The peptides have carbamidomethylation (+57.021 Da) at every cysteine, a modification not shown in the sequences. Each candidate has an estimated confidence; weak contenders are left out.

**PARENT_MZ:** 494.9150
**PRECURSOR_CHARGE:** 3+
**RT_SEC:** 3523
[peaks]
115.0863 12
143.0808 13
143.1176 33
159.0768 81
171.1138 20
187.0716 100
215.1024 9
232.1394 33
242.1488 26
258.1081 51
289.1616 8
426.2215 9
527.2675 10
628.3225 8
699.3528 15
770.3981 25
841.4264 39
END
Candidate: DAVDAAVAAATTHGGR, 0.99
PTMs: none | Calculated mass: 1481.7223 Da | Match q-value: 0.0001 | Observed mass: 1481.723 Da | Residues whose order the peaks leave open: D1-A2, V3-V7, G15-R16
Matched peaks: 115.0863 int(AA-CO), 143.0808 int(AA), 143.1176 int(AV-CO), 159.0768 a2, 171.1138 int(AV), 187.0716 b2, 215.1024 int(VD), 232.1394 y2, 242.1488 int(AAV), 258.1081 int(DAA), 289.1616 y3, 426.2215 y4, 527.2675 y5, 628.3225 y6, 699.3528 y7, 770.3981 y8, 841.4264 y9

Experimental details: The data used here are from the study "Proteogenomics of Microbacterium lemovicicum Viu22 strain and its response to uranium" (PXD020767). Sample: Microbacterium sp. LEw-1055. The sample: strain: Viu22. Peptides were generated by digestion with trypsin. Instrument | Q Exactive HF.